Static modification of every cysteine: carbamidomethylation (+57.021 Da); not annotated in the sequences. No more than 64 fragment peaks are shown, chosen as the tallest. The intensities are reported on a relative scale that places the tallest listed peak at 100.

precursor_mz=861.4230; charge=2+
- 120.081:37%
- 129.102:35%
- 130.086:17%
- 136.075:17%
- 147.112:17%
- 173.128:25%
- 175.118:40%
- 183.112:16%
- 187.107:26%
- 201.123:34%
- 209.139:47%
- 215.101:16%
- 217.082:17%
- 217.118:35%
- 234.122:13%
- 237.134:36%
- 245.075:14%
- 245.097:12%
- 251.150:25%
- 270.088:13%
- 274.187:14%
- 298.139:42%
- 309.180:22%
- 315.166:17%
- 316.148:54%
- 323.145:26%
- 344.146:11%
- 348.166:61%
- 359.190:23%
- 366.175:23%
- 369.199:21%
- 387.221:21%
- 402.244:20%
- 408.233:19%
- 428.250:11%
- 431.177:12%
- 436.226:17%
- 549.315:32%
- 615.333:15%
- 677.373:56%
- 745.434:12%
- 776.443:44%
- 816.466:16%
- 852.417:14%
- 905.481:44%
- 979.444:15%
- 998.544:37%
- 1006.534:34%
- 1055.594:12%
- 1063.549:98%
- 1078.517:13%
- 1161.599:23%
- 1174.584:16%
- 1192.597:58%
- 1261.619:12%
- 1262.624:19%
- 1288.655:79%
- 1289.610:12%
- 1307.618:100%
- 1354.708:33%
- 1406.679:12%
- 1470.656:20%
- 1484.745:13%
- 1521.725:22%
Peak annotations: y1 (175.12) | y2 (274.19) | y3 (402.24) | y4 (549.32) | y5 (677.37) | y6 (776.44) | y7 (905.48) | y8 (1006.53) | y9 (1063.55) | y10 (1192.60) | y11 (1307.62) | y12 (1406.68) | y13 (1521.73) | b2 (201.12) | b3 (316.15) | y10-H2O (1174.58) | y11-H2O (1289.61) | b2-H2O (183.11) | b3-H2O (298.14) | a2 (173.13) | prec-H2O^2 (852.42) | internal DV-CO (187.11) | internal DV (215.10) | internal TD (217.08) | internal DE (245.08) | internal VDE (344.15) | internal TDVD (431.18) | immonium F (120.08)
Likeliest peptide: VTDVDEGTEVQFQVR
Probability: 99%
Monoisotopic mass: 1720.8268 Da
Precursor error: +2.7 ppm
Matched intensity: 52%
Bond coverage: 13 of 14
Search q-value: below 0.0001
Organism: Danio rerio
Residues whose order the peaks leave open: V1-T2

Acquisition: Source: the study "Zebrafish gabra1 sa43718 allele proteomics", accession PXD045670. The sample was obtained from Danio rerio. Sample details: material: whole brain homogenate. Proteins were cut into peptides with trypsin. Source instrument: Q Exactive.